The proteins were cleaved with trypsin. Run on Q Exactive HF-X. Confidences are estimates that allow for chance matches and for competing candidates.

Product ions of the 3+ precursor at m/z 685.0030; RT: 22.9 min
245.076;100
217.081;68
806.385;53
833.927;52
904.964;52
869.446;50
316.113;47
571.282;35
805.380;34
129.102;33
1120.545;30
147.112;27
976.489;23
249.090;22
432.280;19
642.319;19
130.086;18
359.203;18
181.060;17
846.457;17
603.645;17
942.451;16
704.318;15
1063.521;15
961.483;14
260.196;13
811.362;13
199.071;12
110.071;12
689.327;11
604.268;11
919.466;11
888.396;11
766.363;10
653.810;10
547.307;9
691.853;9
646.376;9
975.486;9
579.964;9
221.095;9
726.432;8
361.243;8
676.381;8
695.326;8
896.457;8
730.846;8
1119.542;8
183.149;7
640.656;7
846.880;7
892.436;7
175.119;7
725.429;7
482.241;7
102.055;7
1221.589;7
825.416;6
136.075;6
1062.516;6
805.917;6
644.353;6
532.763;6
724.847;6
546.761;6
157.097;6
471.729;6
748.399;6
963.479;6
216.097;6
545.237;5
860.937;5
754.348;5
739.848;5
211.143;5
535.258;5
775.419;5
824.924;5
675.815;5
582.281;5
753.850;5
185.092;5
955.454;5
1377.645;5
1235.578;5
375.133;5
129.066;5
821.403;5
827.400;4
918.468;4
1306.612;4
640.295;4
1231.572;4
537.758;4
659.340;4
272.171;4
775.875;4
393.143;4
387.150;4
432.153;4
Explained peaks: b2+ (245.08), a2+ (217.08), y15++ (833.93), y17++ (904.96), y16++ (869.45), b3+ (316.11), y1-H2O+ (129.10), y1+ (147.11), y4+ (432.28), y1-NH3+ (130.09), y8+ (846.46), y17+++ (603.65), b13++ (704.32), y9+ (961.48), y2+ (260.20), b15++ (811.36), H immonium (110.07), b17-H2O++ (888.40), y5+ (547.31), y12++ (691.85), y6+ (646.38), y16+++ (579.96), y3+ (361.24), y17-NH3++ (896.46), b16++ (846.88), E immonium (102.06), y15-NH3++ (825.42), b10++ (546.76), y13++ (748.40), y16-NH3++ (860.94), b14++ 13C (754.35), y7+ (775.42), y15-H2O++ (824.92), b14++ (753.85), b9+ (955.45), internal-AG (129.07), b8+ (827.40), b10-H2O++ (537.76), b4+ (387.15)
Top hit: DEAAGNLRQHDAEVDATLK (99%)
Elemental formula: C84H137N27O33 | Theoretical neutral mass: 2051.9872 Da | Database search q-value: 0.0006 | Precursor neutral mass: 2051.987 Da | Cleavage: one end was not made by the enzyme